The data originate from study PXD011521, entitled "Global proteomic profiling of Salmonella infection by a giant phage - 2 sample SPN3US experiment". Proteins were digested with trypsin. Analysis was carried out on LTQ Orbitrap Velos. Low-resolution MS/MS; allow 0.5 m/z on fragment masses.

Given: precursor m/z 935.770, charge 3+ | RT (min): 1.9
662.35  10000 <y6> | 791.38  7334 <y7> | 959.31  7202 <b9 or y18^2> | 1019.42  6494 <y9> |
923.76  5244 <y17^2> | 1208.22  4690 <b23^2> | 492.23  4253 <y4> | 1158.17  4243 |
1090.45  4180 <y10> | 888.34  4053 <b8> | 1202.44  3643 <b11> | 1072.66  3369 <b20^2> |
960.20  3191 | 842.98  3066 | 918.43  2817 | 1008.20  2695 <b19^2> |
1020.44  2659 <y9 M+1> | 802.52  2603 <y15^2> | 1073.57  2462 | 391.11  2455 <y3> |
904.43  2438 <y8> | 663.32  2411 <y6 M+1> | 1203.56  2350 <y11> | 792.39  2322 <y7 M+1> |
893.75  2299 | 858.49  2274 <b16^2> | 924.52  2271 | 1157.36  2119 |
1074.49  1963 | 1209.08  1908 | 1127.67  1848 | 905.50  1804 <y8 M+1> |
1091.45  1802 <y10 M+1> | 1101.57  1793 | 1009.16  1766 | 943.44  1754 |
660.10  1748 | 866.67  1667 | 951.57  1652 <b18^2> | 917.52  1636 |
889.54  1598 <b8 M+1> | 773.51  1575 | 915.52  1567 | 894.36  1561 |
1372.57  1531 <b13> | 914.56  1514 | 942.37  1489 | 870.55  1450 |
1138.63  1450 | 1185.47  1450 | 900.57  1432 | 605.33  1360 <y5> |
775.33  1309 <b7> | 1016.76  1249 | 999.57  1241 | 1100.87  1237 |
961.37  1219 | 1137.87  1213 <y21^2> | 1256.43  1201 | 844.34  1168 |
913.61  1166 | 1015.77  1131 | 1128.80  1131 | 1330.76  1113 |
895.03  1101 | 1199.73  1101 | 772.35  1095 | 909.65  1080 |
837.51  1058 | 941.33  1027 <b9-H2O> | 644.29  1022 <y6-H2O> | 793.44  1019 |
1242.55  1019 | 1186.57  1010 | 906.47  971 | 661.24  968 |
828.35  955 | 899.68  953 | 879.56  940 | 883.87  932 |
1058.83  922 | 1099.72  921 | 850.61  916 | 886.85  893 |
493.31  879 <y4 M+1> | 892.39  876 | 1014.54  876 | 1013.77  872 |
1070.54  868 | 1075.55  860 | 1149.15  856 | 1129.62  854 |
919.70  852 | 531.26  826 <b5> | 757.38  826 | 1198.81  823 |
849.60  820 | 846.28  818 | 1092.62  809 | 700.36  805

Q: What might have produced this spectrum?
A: GVC(+57.02)TLEDLADQGIDDLADIEGLTDEK [99%]

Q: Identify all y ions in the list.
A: y3, y4, y5, y6, y7, y8, y9, y10, y11, y15, y17 and y21.